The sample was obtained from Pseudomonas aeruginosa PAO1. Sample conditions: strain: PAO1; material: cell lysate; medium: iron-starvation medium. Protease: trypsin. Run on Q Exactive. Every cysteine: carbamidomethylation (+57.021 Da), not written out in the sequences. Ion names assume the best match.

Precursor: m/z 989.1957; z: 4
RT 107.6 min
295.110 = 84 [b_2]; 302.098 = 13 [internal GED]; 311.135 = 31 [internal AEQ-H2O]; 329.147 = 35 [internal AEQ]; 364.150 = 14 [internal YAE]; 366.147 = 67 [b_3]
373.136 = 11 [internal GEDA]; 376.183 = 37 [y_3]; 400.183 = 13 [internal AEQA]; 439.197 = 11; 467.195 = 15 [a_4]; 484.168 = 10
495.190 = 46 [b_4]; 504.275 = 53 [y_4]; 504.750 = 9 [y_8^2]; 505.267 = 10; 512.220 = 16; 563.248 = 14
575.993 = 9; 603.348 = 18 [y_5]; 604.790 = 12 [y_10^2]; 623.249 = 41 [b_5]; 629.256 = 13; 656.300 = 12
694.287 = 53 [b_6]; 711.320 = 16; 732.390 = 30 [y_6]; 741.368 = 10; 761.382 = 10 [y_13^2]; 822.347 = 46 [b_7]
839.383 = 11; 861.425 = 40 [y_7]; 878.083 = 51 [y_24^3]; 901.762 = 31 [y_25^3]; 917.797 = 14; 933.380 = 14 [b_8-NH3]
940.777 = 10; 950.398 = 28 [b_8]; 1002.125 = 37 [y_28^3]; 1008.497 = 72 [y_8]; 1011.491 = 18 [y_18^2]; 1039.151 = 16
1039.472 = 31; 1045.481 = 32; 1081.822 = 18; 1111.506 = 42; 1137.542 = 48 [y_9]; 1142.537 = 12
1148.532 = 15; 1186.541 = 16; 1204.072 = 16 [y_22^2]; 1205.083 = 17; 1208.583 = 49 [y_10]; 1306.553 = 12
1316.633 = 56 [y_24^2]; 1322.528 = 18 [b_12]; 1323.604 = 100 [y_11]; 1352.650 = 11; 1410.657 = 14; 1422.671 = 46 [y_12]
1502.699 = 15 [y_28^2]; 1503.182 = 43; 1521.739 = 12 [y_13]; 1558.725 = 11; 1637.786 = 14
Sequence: MYAEQAQQGEDAPQGEQAKAADDVVDAEFEEVKDNK
Confidence in the match: very strong
Modifications: none
Molecular formula: C165H253N45O66S
Calculated monoisotopic mass: 3952.7545 Da
Precursor mass error: -0.2 ppm
Intensity explained: 74%
Bonds covered: 22 of 35
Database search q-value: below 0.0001
Organism: Pseudomonas aeruginosa
Order not fixed by the main ion series: M1-Y2, G9-D11, P13-Q14, G15-A18, K19-D23, D34-K36